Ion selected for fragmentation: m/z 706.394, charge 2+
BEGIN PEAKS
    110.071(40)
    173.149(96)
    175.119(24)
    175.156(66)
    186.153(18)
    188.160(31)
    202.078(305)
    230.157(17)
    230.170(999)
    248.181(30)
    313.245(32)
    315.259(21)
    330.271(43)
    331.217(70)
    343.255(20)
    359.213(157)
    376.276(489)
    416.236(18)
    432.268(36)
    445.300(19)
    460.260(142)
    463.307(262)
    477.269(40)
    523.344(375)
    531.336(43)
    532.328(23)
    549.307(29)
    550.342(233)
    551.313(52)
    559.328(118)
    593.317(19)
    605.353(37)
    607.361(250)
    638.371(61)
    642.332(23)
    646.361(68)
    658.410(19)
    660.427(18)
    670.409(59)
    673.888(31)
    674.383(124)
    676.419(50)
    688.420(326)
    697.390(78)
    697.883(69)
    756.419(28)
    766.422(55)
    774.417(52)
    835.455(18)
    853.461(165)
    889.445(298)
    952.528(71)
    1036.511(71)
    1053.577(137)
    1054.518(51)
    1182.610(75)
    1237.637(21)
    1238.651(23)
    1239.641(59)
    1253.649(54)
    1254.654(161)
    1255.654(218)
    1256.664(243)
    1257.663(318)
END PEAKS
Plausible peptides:
1. (tmt)-ETVSQDFK(tmt) (99%)
Share of listed intensity explained: 50%
Bonds covered: 7 of 7
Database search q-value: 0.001
From protein: SRPBCC domain-containing protein (EU348_17765, A0A411DRB8)
Location: 51-58
Precursor neutral mass: 1410.773 Da
Order not shown by the fragments: none
What each peak is:
ion	m/z
intact tag	230.170
a1	331.217
b1	359.213
y1	376.276
a2	432.268
b2	460.260
y2	523.344
a3	531.336
b3	559.328
y3	638.371
b4	646.361
prec-18(2+)	697.390
prec-17(2+)	697.883
y4	766.422
b5	774.417
y5-18	835.455
y5	853.461
b6	889.445
y6	952.528
b7	1036.511
y7	1053.577

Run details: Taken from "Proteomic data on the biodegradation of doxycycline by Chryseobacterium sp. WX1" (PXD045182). The specimen is from Chryseobacterium sp. P567. The sample: strain: WX1; material: cells; time: 24 h; medium: doxycycline degradation medium. Peptides were produced with trypsin as the protease. The instrument was Orbitrap Exploris 480, and the fragmentation method was HCD.